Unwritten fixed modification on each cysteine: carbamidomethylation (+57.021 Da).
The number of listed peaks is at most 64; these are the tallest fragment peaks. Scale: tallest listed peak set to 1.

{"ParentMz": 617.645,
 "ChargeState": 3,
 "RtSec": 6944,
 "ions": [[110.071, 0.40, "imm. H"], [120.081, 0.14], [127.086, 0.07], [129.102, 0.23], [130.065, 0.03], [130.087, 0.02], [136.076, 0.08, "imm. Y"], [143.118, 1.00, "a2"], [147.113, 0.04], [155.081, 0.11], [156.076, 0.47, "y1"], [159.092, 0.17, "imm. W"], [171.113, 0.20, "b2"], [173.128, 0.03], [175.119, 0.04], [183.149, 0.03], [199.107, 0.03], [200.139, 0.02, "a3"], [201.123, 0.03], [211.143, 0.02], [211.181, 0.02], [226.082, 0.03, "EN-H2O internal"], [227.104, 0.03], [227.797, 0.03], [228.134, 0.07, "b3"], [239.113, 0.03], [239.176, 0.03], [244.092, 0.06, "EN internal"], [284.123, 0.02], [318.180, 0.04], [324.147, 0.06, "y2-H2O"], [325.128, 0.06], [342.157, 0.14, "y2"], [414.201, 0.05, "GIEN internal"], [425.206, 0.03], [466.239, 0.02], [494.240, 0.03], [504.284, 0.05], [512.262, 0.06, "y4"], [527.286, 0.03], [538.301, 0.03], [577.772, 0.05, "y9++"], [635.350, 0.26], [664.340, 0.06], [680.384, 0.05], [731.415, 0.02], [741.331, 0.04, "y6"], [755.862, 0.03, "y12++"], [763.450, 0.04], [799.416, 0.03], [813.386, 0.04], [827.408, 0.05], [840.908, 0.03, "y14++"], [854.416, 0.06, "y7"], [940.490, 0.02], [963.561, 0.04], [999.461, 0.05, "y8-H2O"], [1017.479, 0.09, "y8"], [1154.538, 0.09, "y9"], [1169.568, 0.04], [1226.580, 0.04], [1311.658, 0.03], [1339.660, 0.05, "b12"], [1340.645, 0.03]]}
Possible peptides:
* GIGIENIHYLNDGLWH: 0.99
PTMs: none
Elemental formula: C85H123N23O24
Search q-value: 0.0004
Residues the ladder does not order: G1-I2, E5-I7, N11-D12, G13-L14

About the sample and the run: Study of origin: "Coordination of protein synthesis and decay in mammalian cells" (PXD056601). The biological material was derived from Mus musculus. The digesting enzyme was trypsin. MS instrument: Orbitrap Exploris 480 | fragmentation: HCD.